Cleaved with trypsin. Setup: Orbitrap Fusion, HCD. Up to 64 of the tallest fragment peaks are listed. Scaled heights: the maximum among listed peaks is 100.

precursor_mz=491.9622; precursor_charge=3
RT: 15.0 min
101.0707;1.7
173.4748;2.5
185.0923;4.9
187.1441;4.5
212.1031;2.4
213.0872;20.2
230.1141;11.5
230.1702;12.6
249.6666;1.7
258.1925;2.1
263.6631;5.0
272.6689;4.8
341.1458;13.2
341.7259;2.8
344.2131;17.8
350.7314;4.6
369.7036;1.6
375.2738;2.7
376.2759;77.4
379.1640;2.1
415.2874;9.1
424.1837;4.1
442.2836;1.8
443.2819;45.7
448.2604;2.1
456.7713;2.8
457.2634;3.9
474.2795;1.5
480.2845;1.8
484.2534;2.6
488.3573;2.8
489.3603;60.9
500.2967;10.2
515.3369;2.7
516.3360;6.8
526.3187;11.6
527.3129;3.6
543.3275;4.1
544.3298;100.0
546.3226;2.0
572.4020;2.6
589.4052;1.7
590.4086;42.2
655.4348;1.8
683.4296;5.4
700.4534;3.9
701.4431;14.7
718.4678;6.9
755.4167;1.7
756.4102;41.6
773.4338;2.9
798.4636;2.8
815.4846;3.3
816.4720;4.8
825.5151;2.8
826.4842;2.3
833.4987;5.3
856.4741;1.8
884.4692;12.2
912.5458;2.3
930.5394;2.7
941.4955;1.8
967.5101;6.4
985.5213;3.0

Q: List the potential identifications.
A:
1. [TMT6plex]-NVTPDQTLK[TMT6plex] | 99%

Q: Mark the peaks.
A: {"immonium Q": 101.07, "internal PD-CO": 185.09, "internal QT-H2O": 212.10, "internal PD": 213.09, "internal QT": 230.11, "tag ion": 230.17, "internal PDQ": 341.15, "b1+": 344.21, "y4-H2O++": 350.73, "y1+": 376.28, "a2+": 415.29, "b2+": 443.28, "y6-H2O++": 456.77, "y6-NH3++": 457.26, "y2+": 489.36, "a3+": 516.34, "b3-H2O+": 526.32, "b3+": 544.33, "y3-H2O+": 572.40, "y3+": 590.41, "y4-H2O+": 700.45, "y4-NH3+": 701.44, "y4+": 718.47, "b5+": 756.41, "y5-H2O+": 815.48, "y5-NH3+": 816.47, "y5+": 833.50, "a6+": 856.47, "b6+": 884.47, "y6+": 930.54, "b7-H2O+": 967.51, "b7+": 985.52}

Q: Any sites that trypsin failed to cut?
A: Zero.

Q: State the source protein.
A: Uncharacterized protein (CHLRE_17g705000v5, A8IPQ9), residues 68 to 76.

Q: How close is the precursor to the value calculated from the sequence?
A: Expected m/z 491.9608; deviation +2.9 ppm.